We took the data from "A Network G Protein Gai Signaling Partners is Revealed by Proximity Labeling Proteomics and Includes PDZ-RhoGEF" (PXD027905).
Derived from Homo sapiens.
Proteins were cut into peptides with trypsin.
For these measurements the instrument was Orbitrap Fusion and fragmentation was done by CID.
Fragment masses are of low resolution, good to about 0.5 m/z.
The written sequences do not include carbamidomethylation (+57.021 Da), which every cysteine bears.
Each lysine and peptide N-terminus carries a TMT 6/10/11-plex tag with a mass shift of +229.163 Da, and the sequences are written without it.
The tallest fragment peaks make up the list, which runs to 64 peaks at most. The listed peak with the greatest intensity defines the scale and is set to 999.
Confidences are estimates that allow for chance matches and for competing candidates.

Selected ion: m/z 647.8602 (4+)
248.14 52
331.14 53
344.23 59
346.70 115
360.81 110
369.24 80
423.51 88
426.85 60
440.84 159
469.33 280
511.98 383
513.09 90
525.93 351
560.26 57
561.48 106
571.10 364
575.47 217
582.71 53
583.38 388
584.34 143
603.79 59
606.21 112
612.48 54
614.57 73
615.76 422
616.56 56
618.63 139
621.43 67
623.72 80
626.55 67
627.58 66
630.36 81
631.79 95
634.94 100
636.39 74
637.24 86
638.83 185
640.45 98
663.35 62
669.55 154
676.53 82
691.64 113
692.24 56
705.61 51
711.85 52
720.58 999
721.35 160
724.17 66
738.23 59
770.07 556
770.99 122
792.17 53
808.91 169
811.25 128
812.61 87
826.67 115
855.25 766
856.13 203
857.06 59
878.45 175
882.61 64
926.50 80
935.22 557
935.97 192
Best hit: NPAAHCGLVGFKPSYGLVSR (0.99)
Molecular formula: C111[13C]8H188N30[15N]2O30S
Precursor error: +0.7 ppm
From protein: Glutamyl-tRNA(Gln) amidotransferase subunit A, mitochondrial (QRSL1, Q9H0R6)
Protein positions: 198-217
Organism: Homo sapiens
Precursor neutral mass: 2587.412 Da
Labelled peaks:
720.58  y11^2+
855.25  y14^2+
935.22  y15^2+
770.07  y12^2+
583.38  b4
571.10  b12^3+
525.93  b8^2+
469.33  b7^2+
575.47  b9^2+
878.45  y8
440.84  b6^2+
669.55  y16^3+
584.34  b4 isotope
618.63  y9^2+
826.67  y13^2+
360.81  b5^2+
344.23  b1
603.79  b10^2+